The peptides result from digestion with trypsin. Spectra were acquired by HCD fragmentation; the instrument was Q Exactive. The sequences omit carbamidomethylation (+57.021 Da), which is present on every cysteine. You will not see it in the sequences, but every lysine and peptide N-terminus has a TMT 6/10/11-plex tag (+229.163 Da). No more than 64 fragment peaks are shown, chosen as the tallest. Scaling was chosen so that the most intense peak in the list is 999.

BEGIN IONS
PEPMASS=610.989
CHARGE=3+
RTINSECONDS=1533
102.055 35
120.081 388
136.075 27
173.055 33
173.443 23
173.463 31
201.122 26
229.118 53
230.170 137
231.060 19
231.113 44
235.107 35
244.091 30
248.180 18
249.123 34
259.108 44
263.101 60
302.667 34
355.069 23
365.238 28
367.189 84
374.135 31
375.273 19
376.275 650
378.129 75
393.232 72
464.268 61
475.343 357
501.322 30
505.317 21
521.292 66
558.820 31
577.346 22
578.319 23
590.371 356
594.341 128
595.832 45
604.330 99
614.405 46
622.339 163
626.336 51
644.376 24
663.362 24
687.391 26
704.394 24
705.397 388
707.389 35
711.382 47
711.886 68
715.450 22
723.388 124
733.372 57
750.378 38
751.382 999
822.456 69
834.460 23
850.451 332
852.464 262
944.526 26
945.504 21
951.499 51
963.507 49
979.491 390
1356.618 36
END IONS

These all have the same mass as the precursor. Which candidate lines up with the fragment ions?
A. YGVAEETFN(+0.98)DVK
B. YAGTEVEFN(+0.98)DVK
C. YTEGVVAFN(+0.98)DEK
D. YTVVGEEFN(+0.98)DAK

(B)
Matched b and y ion counts: 8 for A, 13 for B, 3 for C and 2 for D.

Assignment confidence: 0.99
Assignments: 102.055 is imm. E; 120.081 is imm. F; 136.075 is imm. Y; 201.122 is internal EV-CO; 229.118 is internal EV; 230.170 is whole tag; 231.060 is internal N(+0.98)D; 235.107 is internal FN(+0.98)-CO; 263.101 is internal FN(+0.98); 365.238 is a1; 376.275 is y1; 378.129 is internal FN(+0.98)D; 393.232 is b1; 464.268 is b2; 475.343 is y2; 521.292 is b3; 590.371 is y3; 594.341 is a4; 604.330 is b4-H2O; 622.339 is b4; 687.391 is y4-H2O; 705.397 is y4; 723.388 is a5; 733.372 is b5-H2O; 751.382 is b5; 822.456 is a6; 834.460 is y5-H2O; 850.451 is b6; 852.464 is y5; 951.499 is a7; 979.491 is b7; 1356.618 is b10